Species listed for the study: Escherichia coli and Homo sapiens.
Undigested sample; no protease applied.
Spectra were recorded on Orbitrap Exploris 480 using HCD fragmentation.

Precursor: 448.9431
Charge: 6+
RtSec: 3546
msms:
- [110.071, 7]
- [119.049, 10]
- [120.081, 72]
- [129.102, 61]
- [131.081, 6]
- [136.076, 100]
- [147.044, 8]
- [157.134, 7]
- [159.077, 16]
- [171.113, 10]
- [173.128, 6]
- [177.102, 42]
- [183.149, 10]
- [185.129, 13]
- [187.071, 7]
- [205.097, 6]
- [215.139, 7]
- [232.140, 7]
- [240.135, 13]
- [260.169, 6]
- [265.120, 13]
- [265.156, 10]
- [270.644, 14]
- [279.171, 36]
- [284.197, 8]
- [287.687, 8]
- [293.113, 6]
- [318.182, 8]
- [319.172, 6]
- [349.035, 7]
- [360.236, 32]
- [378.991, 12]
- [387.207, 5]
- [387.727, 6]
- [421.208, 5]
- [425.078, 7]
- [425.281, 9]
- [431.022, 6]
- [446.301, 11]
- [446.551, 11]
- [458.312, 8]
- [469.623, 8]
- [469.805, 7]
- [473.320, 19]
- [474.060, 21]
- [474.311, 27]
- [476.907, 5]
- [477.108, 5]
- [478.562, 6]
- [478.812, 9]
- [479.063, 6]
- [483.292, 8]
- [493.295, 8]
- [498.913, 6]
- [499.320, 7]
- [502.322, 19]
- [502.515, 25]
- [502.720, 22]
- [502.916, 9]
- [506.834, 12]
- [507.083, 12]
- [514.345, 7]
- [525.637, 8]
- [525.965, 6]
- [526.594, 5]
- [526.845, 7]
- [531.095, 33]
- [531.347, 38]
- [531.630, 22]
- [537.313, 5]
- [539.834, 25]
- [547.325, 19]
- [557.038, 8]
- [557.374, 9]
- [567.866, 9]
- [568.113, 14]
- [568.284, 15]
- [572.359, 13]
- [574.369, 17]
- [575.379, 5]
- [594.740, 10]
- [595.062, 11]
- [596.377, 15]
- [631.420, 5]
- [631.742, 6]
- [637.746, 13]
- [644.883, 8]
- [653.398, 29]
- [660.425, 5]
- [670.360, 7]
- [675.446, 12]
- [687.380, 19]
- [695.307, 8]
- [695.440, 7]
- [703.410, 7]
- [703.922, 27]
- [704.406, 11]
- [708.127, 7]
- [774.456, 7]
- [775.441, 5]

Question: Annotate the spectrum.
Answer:
360.24  y3
473.32  y4
574.37  y5
287.69  y5^2
703.41  y6
774.46  y7
387.73  y7^2
572.36  y10^2
514.35  y13^3
557.04  y14^3
594.74  y15^3
637.75  y16^3
675.45  y17^3
293.11  b2
421.21  b3
568.28  b4
129.10  y1-18
279.17  y5-17^2
265.12  a2
120.08  imm(F)
136.08  imm(Y)
557.37  y14^3 13C

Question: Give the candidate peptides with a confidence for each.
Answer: YEKFPLELKKRLKKLAETLGRK (secure, 99%)

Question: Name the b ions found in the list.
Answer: b2, b3 and b4.

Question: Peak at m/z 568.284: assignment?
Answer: Identity of m/z 568.284: b4 - the first 4 residues (YEKF), charge 1+.

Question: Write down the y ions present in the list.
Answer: y3, y4, y5, y6, y7, y10, y13, y14, y15, y16 and y17.

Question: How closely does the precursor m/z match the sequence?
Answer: Since the calculated m/z is 448.9442, the error works out to -2.4 ppm.